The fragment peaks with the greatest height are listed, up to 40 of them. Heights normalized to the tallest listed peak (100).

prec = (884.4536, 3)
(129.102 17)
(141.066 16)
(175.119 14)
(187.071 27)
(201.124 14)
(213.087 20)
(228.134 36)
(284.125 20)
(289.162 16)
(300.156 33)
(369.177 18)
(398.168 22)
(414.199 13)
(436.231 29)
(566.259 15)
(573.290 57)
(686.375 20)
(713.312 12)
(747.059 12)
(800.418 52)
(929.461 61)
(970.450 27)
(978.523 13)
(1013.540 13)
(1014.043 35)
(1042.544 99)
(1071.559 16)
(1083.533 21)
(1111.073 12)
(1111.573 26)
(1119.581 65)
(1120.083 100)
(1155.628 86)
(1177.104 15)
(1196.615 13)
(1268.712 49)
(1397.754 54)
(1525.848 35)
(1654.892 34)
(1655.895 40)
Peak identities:
175.12	y1 +R
289.16	y2 +N
436.23	y3 +F
573.29	y4 +H
686.38	y5 +L
800.42	y6 +N
929.46	y7 +E
1042.54	y8 +L
1155.63	y9 +I
1268.71	y10 +I
1397.75	y11 +E
1525.85	y12 +K
1654.89	y13 +E
978.52	y16^2 +N[Deamidated]SV
1119.58	y19^2 +PNA
187.07	b2 +AD
300.16	b3 +L
414.20	b4 +N
1111.07	y19-NH3^2
228.13	int(LN)
398.17	int(PNAN[Deamidated])
1111.57	y19-NH3^2 13C
1120.08	y19^2 13C
1655.90	y13 13C
Candidates, best first:
#1 ADLNPNAN[Deamidated]SVEKEIILENLHFNR (75%)
#2 ADLNPN[Deamidated]ANSVEKEIILENLHFNR (20%)
Observed mass: 2650.339 Da

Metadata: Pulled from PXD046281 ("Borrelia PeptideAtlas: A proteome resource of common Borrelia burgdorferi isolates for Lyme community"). The sample is from Borreliella burgdorferi. Conditions of this sample: run type: fraction series; strain: B31-5A4; extract: total proteome, high pH reversed-phase fractionation; fraction: fraction 3.